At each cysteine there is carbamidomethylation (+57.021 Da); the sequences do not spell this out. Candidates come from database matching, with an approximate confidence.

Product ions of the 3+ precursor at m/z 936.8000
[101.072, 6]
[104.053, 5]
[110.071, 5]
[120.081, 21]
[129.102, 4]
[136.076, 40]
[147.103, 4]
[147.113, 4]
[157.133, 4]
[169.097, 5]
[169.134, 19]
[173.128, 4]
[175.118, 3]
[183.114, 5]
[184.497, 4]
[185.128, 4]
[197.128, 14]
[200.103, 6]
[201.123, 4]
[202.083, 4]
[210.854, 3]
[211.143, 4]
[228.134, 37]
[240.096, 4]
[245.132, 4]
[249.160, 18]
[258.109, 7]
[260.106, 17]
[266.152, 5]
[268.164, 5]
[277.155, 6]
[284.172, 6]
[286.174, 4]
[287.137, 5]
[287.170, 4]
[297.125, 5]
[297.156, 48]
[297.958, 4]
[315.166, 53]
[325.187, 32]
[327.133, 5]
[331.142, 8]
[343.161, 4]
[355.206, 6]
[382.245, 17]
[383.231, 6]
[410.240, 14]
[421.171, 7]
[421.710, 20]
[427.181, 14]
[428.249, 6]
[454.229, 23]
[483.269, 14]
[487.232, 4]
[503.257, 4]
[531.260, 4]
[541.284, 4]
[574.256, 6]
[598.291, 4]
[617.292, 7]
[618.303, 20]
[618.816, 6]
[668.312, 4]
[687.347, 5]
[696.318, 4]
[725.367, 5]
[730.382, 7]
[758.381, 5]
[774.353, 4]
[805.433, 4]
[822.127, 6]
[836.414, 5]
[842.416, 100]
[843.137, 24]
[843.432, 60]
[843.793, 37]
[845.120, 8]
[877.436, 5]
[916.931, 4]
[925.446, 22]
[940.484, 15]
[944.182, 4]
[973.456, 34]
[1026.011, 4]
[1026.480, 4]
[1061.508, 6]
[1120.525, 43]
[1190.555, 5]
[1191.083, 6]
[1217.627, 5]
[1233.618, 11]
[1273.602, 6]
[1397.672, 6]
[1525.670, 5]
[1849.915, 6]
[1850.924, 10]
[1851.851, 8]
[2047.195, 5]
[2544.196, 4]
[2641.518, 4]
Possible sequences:
#1 LNSIMQASLPVQEYLFMPFDQAHK selected as M+1 (confidence 85%)
Matched intensity: 67%
Bond coverage: 15 of 23
Source protein: THO complex subunit 5 (THOC5, Q13769)
Position in protein: 233-256
Species: Homo sapiens
Neutral mass: 2807.378 Da (M+1 peak)
Order not shown by the fragments: L1-N2, M5-Q6, S8-L9, P10-Y14, P18-F19
Annotated peaks: 101.072 immonium Q, 104.053 immonium M, 110.071 immonium H, 120.081 immonium F, 129.102 y1-H2O, 136.076 immonium Y, 147.113 y1, 169.134 int. PV-CO, 173.128 int. SI-CO, 183.114 int. SI-H2O, 197.128 int. PV, 200.103 int. QA, 201.123 int. SI, 202.083 int. NS, 211.143 int. LP, 228.134 b2, 240.096 int. QE-H2O, 245.132 int. IM, 249.160 int. YL-CO, 258.109 int. QE, 260.106 int. MQ, 277.155 int. YL, 284.172 y2, 287.137 int. QAS, 287.170 a3, 297.156 b3-H2O, 315.166 b3, 325.187 int. PVQ, 331.142 int. MQA, 355.206 y3, 410.240 b4-H2O, 421.171 int. QEY, 421.710 y7++, 428.249 b4, 454.229 int. PVQE, 483.269 y4, 487.232 y8++, 541.284 b5-H2O, 598.291 y5, 617.292 int. PVQEY, 687.347 b6, 758.381 b7, 842.416 y7, 916.931 y15-NH3++, 925.446 y15++, 940.484 b9-H2O, 973.456 y8, 1120.525 y9, 1190.555 y20++, 1233.618 y10, 1849.915 y15, 1850.924 y15 isotope

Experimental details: Organism of origin: Homo sapiens. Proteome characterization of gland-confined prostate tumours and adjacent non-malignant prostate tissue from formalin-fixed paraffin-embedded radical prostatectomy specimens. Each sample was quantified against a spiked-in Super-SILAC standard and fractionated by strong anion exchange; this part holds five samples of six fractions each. The sample: material: prostate tissue, formalin-fixed paraffin-embedded; method: Super-SILAC spike-in standard, SAX fractionation, Q Exactive; extract: whole cell protein extract, FASP digest. The peptides result from digestion with trypsin. Precursor fragmentation: HCD.